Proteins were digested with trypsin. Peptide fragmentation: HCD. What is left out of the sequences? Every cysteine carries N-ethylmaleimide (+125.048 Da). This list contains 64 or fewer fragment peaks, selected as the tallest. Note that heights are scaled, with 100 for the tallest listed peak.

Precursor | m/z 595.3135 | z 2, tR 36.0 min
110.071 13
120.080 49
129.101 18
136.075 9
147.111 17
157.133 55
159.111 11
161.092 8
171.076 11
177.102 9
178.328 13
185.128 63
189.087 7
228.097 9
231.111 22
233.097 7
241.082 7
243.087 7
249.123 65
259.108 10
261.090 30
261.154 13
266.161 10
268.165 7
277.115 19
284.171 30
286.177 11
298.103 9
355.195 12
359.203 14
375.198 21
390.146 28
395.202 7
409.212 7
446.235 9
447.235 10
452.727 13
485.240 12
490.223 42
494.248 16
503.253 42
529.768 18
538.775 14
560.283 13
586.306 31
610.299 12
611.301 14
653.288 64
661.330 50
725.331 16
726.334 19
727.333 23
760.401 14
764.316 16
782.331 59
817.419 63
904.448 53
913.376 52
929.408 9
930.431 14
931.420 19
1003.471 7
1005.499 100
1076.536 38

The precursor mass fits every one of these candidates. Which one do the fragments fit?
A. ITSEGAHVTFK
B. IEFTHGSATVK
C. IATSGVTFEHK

C
b and y ions with a match: 3 for A, 3 for B and 15 for C.

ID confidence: 99%
Annotation: imm(H) (110.071), imm(F) (120.080), y1-H2O (129.101), y1 (147.111), a2 (157.133), internal-TS-CO (161.092), internal-TS-H2O (171.076), b2 (185.128), internal-TS (189.087), internal-TF-H2O (231.111), internal-TF (249.123), internal-FE-H2O (259.108), y2-H2O (266.161), b3-H2O (268.165), internal-FE (277.115), y2 (284.171), b3 (286.177), b4-H2O (355.195), y3-H2O (395.202), y7²⁺ (409.212), y8²⁺ (452.727), y9-H2O²⁺ (494.248), y9²⁺ (503.253), y10-H2O²⁺ (529.768), y10²⁺ (538.775), y4 (560.283), p-H2O²⁺ (586.306), y5 (661.330), y6 (760.401), y7 (817.419), y8 (904.448), y9 (1005.499), y10 (1076.536)